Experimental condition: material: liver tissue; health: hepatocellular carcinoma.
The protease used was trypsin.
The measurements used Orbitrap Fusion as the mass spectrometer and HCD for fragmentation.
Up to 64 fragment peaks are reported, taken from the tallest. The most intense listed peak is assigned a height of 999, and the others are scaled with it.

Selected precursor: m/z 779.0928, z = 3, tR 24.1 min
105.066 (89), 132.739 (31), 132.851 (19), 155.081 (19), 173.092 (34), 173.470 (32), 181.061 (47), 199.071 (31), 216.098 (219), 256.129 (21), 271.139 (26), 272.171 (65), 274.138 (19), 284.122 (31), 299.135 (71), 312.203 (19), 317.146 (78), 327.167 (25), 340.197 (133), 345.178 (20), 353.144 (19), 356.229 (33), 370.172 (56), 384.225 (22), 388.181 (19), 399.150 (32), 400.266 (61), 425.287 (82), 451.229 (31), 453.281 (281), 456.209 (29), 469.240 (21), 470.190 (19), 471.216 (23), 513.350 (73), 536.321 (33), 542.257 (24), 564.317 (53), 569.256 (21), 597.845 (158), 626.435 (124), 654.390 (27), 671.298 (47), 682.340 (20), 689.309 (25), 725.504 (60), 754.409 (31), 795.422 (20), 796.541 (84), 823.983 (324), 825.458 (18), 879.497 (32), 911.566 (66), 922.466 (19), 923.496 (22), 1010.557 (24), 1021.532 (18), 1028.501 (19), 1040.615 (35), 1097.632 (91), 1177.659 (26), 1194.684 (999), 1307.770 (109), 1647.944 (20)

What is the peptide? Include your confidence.
SQTATAEPK(gg)IPGEDAVLLKPR
Assignment confidence: 99%

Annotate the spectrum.
155.08 = int. PG; 173.09 = int. TA; 199.07 = b2-NH3; 216.10 = b2; 256.13 = int. TAT-H2O; 272.17 = y2; 274.14 = int. TAT; 284.12 = int. PGE; 299.14 = b3-H2O; 312.20 = int. PK(gg)-CO; 317.15 = b3; 340.20 = int. PK(gg); 345.18 = int. TATA; 356.23 = int. K(gg)I; 370.17 = b4-H2O; 388.18 = b4; 399.15 = int. PGED; 400.27 = y3; 451.23 = int. EPK(gg)-H2O; 453.28 = int. PK(gg)I; 469.24 = int. EPK(gg); 470.19 = int. PGEDA; 471.22 = b5-H2O; 513.35 = y4; 542.26 = b6-H2O; 569.26 = int. PGEDAV; 597.85 = y11++; 626.44 = y5; 654.39 = y12++; 671.30 = b7-H2O; 689.31 = b7; 725.50 = y6; 796.54 = y7; 823.98 = y14++; 879.50 = y15-H2O++; 911.57 = y8; 1028.50 = b9; 1040.62 = y9; 1097.63 = y10; 1177.66 = y11-NH3; 1194.68 = y11; 1307.77 = y12

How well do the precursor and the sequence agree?
Calculation gives m/z 779.0921, hence an error of +1.0 ppm.

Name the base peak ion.
m/z 1194.684, ion y11, the last 11 residues (PGEDAVLLKPR), charge 1+.

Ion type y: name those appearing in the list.
y2, y3, y4, y5, y6, y7, y8, y9, y10, y11, y12 and y14.

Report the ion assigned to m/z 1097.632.
The peak at m/z 1097.632 comes from y10, that is, the last 10 residues (GEDAVLLKPR), charge 1+.